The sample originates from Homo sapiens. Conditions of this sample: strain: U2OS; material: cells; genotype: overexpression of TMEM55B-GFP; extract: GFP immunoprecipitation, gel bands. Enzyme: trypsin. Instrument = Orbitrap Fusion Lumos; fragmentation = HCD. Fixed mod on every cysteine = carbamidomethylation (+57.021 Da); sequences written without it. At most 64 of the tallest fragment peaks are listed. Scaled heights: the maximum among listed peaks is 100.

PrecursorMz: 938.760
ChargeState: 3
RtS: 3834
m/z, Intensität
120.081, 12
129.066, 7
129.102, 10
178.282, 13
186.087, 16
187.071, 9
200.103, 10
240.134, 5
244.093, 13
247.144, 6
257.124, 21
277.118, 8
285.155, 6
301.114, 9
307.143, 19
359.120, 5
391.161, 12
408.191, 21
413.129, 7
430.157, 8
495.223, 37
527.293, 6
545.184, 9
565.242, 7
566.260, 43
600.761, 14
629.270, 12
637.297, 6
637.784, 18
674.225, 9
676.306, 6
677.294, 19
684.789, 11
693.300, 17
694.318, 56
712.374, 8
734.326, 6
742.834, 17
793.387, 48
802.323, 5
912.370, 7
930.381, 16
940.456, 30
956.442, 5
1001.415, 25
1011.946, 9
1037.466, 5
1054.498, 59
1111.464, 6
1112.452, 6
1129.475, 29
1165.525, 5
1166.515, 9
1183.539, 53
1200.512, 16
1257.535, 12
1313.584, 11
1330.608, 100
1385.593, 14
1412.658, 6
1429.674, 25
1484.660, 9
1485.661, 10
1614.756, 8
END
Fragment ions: 307.14 (y2) | 408.19 (y3) | 495.22 (y4) | 566.26 (y5) | 694.32 (y6) | 793.39 (y7) | 940.46 (y8) | 1054.50 (y9) | 1183.54 (y10) | 1330.61 (y11) | 1429.67 (y12) | 1614.76 (y14) | 187.07 (b2) | 301.11 (b3) | 430.16 (b4) | 545.18 (b5) | 674.23 (b6) | 802.32 (b7) | 930.38 (b8) | 1001.42 (b9) | 1129.48 (b10) | 565.24 (b10++) | 1200.51 (b11) | 600.76 (b11++) | 1257.54 (b12) | 629.27 (b12++) | 1385.59 (b13) | 693.30 (b13++) | 1484.66 (b14) | 742.83 (b14++) | 129.10 (y1-H2O) | 391.16 (y3-NH3) | 676.31 (y6-H2O) | 677.29 (y6-NH3) | 1037.47 (y9-NH3) | 1165.53 (y10-H2O) | 1166.52 (y10-NH3) | 1313.58 (y11-NH3) | 1412.66 (y12-NH3) | 413.13 (b4-NH3) | 912.37 (b8-H2O) | 1111.46 (b10-H2O) | 1112.45 (b10-NH3) | 684.79 (b13-NH3++) | 734.33 (b14-NH3++) | 129.07 (int(AG)) | 186.09 (int(GQ)) | 200.10 (int(QA)) | 244.09 (int(EN)) | 247.14 (int(VF)) | 257.12 (int(QAG)) | 277.12 (int(FE)) | 285.16 (int(GQV)) | 359.12 (int(NED)) | 120.08 (F immonium) | 1485.66 (b14 isotope)
Candidate peptides: {"GENEDEKQAQAGQVFENFVQASTCK": "99%"}
Formula: C117H180N34O45S; Matched intensity: 93%; Cleavages seen: 22 of 24; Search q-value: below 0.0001; Protein: [F-actin]-monooxygenase MICAL2 (MICAL2, O94851); Protein positions: 2-26; Species: Homo sapiens